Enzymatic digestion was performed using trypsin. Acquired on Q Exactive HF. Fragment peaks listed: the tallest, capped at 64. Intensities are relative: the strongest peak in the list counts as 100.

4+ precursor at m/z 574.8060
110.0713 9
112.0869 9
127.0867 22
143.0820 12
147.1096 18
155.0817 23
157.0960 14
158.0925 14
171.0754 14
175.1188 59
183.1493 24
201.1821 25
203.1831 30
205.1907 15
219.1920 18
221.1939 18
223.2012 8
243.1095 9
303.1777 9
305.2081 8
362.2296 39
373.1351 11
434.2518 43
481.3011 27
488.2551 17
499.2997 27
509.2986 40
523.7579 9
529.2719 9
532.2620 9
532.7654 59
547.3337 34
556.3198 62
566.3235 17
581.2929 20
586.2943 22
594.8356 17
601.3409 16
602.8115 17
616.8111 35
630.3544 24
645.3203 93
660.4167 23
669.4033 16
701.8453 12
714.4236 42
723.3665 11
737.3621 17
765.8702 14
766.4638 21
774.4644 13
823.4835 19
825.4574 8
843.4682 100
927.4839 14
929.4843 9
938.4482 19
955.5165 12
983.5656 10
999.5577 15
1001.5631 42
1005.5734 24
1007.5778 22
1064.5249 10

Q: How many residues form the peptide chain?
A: Residues: 22.

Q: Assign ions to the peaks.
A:
* 175.1188 = y1 +R
* 303.1777 = y3 +GA
* 499.2997 = y5 +PV
* 556.3198 = y6 +G
* 669.4033 = y7 +I
* 766.4638 = y8 +P
* 823.4835 = y9 +G
* 1064.5249 = b8
* 532.7654 = b8(2+)
* 581.2929 = b9(2+) +P
* 616.8111 = b10(2+) +A
* 645.3203 = b11(2+) +G
* 701.8453 = b12(2+) +P(+15.99)
* 737.3621 = b13(2+) +A
* 765.8702 = b14(2+) +G
* 158.0925 = y1-17
* 523.7579 = b8-18(2+)
* 112.0869 = imm. R-17

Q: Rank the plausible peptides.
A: (+304.21)-SGDRGETGPAGP(+15.99)AGPIGPVGAR (0.90)